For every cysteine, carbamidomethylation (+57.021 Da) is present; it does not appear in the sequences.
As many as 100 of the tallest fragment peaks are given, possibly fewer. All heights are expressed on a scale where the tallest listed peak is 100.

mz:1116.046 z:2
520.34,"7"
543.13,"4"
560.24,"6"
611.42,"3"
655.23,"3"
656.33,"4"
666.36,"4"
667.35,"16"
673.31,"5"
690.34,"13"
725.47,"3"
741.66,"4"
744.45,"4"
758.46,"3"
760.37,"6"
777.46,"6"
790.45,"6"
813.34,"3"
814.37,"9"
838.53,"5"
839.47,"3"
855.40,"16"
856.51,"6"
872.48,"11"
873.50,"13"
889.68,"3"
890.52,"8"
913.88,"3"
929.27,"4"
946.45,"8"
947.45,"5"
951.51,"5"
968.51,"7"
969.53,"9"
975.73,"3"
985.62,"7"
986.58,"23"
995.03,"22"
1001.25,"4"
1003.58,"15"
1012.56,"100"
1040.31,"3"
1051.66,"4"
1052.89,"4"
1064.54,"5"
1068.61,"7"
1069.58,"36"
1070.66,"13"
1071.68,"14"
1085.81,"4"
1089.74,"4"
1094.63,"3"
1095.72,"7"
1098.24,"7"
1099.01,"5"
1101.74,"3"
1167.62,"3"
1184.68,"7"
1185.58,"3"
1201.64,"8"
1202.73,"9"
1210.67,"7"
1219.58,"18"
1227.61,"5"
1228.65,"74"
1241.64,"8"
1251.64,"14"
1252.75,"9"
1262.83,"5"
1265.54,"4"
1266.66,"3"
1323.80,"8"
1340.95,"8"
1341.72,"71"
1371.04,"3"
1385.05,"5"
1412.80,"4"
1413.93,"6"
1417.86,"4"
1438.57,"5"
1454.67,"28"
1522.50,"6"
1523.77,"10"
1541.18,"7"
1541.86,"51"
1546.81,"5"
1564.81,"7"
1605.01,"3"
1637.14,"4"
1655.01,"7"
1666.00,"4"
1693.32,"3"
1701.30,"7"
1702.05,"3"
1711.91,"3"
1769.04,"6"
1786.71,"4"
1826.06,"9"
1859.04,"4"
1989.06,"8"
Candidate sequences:
  NQYGNLSLLDTPTFFFGMR(+10): 99%
PTMs: a heavy SILAC label on R19
Calculated monoisotopic mass: 2230.0756 Da
Matched intensity: 62%
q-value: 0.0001
Protein: Pyruvate carboxylase (pycA, A0A0H3JRU9)
Observed mass: 2230.077 Da
Order taken from the database: N1-Q2, D10-T11, P12-T13, G17-R19
Explained peaks:
mz,ion
520.34,y4
560.24,b5-NH3
667.35,y5
673.31,b6-NH3
690.34,b6
760.37,b7-NH3
777.46,b7
814.37,y6
872.48,b8-H2O
873.50,b8-NH3
890.52,b8
985.62,b9-H2O
986.58,b9-NH3
995.03,y17 2+
1003.58,b9
1012.56,y8
1201.64,b11-H2O
1202.73,b11-NH3
1210.67,y10-H2O
1219.58,b11
1228.65,y10
1323.80,y11-H2O
1341.72,y11
1417.86,b13
1454.67,y12
1523.77,y13-H2O
1541.86,y13
1546.81,b14-H2O
1564.81,b14
1655.01,y14
1711.91,b15
1769.04,y15
1826.06,y16
1859.04,b16
1989.06,y17

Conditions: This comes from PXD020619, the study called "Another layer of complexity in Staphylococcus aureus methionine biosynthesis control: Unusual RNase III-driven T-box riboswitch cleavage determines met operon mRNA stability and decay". Organism of origin: Staphylococcus aureus subsp. aureus str. Newman. Enzymatic digestion was performed using trypsin. Peptides were fragmented with CID. The fragment scans are low resolution (about ±0.5 m/z).